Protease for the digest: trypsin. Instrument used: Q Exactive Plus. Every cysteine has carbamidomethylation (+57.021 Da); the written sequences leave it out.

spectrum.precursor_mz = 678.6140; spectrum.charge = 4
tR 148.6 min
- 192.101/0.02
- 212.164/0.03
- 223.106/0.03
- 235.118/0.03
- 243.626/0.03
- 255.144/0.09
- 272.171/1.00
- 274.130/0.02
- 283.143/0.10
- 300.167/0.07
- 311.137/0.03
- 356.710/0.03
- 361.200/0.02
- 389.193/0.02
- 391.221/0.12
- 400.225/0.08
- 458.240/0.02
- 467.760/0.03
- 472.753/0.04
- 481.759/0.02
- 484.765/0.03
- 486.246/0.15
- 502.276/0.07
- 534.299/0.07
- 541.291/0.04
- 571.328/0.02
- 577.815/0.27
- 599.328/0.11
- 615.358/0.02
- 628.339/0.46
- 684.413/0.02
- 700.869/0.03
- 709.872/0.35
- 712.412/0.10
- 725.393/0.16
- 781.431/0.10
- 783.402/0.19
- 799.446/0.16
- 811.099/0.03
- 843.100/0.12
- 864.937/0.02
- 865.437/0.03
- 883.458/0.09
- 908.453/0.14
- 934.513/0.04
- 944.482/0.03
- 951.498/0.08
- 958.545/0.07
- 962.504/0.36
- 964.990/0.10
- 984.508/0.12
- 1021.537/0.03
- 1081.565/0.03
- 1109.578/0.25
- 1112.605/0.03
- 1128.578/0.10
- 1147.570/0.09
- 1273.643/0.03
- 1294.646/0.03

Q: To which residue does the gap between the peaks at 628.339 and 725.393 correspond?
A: The gap is 97.054, which matches proline (P), residue mass 97.053.

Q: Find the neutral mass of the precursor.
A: Evaluating 4 × (m/z − 1.00728) gives 2710.427 Da.

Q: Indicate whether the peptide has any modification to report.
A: None to report.

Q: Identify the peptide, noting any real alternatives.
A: ALPPGPHLLSYFYTSVSRPGLGEPR
Reliability: 99%

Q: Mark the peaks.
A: y2+ at 272.17, y6+ at 628.34, y13++ at 709.87, y11++ at 577.82, y14++ at 783.40, y7+ at 725.39, internal PPGPH at 486.25, y16++ at 908.45, y23+++ at 843.10, internal PPGPHL at 599.33, y17++ at 964.99, internal YF-CO at 283.14, y2-NH3+ at 255.14, y9-NH3+ at 951.50, y10++ at 534.30, internal PGPHL at 502.28, internal YF at 311.14, y15++ iso1 at 865.44, y13-H2O++ at 700.87, y9++ at 484.77, y18++ at 1021.54, internal PH at 235.12, y15++ at 864.94, internal PGPH at 389.19, y4+ at 458.24, internal PGPHLL at 615.36

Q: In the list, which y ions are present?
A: y2, y4, y6, y7, y9, y10, y11, y13, y14, y15, y16, y17, y18 and y23.

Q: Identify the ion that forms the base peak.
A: Ion y2+ is the peak at m/z 272.171: the last 2 residues (PR), charge 1+.